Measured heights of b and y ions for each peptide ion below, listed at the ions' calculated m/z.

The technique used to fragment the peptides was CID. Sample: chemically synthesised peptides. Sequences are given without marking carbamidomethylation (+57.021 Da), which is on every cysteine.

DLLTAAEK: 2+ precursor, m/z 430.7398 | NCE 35
147.113 : 0.7 "y1"
229.118 : 42.7 "b2"
260.142 : 0.1 "y5++"
276.155 : 0.8 "y2"
316.684 : 2.4 "y6++"
342.202 : 18.1 "b3"
347.193 : 2.6 "y3"
373.226 : 1.1 "y7++"
418.230 : 6.6 "y4"
443.250 : 3.2 "b4"
514.287 : 0.8 "b5"
519.277 : 49.0 "y5"
585.324 : 0.8 "b6"
632.361 : 100.0 "y6"
714.367 : 1.6 "b7"
745.445 : 0.1 "y7"

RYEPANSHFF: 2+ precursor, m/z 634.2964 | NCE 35
309.156 : 0.1 "b5++"
313.155 : 8.2 "y2"
320.172 : 1.6 "b2"
326.148 : 0.1 "y5++"
361.666 : 0.1 "y6++"
366.177 : 0.4 "b6++"
409.693 : 1.9 "b7++"
410.193 : 1.9 "y7++"
449.214 : 15.7 "b3"
450.214 : 7.8 "y3"
474.714 : 0.3 "y8++"
478.223 : 92.9 "b8++"
546.267 : 0.6 "b4"
551.757 : 100.0 "b9++"
556.246 : 0.6 "y9++"
617.304 : 9.5 "b5"
651.289 : 1.3 "y5"
722.326 : 0.4 "y6"
731.347 : 11.6 "b6"
818.379 : 25.9 "b7"
819.378 : 19.9 "y7"
948.421 : 0.5 "y8"
955.438 : 20.9 "b8"
1102.506 : 0.1 "b9"
1111.484 : 0.7 "y9"

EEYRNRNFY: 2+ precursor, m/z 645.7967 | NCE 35
182.081 : 0.3 "y1"
259.092 : 0.9 "b2"
300.150 : 0.1 "y4++"
329.150 : 2.2 "y2"
357.172 : 0.2 "y5++"
422.156 : 0.1 "b3"
424.704 : 5.4 "b6++"
435.222 : 11.8 "y6++"
443.193 : 1.1 "y3"
481.726 : 6.5 "b7++"
516.754 : 100.0 "y7++"
555.260 : 16.3 "b8++"
578.257 : 2.5 "b4"
581.275 : 25.2 "y8++"
599.294 : 3.3 "y4"
692.300 : 1.3 "b5"
713.337 : 7.5 "y5"
848.401 : 1.1 "b6"
869.438 : 0.2 "y6"
962.444 : 0.1 "b7"
1032.501 : 0.2 "y7"
1109.512 : 0.1 "b8"